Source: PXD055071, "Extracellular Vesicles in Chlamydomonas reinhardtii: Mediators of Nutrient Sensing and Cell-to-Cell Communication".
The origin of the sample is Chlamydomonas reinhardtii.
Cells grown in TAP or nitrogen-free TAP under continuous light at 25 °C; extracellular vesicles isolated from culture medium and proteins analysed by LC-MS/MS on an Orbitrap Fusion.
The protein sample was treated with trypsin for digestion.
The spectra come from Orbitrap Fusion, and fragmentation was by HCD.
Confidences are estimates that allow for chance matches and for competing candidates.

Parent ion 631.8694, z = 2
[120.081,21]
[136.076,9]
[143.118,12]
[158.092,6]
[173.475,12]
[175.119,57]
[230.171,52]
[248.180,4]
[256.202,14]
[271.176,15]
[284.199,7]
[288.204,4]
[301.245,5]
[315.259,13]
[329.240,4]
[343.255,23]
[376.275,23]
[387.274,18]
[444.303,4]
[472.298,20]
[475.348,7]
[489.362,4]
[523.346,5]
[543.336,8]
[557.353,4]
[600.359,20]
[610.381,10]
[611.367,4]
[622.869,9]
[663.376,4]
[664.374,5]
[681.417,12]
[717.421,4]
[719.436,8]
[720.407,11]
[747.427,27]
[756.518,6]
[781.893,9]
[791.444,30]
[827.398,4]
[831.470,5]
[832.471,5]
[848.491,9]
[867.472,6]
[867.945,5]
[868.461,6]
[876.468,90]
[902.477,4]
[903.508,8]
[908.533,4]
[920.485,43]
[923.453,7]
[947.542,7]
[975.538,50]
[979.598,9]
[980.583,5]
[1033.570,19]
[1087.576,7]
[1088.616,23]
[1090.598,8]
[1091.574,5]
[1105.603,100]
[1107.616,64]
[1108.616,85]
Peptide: (+229.16)-LEAGFEVLR
Assignment confidence: 99%
Molecular formula: C55[13C]4H96N13[15N]O16 | Theoretical neutral mass: 1261.7233 Da | Error: +0.7 ppm | Cleavages seen: 8 of 8 | Order not shown by the fragments: none
Fragment annotation: immonium F (120.081); y1-NH3 (158.092); y1 (175.119); cleaved tag (230.171); y2-NH3 (271.176); y2 (288.204); a1 (315.259); b1 (343.255); y3 (387.274); a2 (444.303); b2 (472.298); b3 (543.336); b4 (600.359); p-H2O^2 (622.869); a5 (719.436); y6 (720.407); b5 (747.427); y7 (791.444); b6 (876.468); y8-H2O (902.477); y8 (920.485); a7 (947.542); b7 (975.538); b8 (1088.616)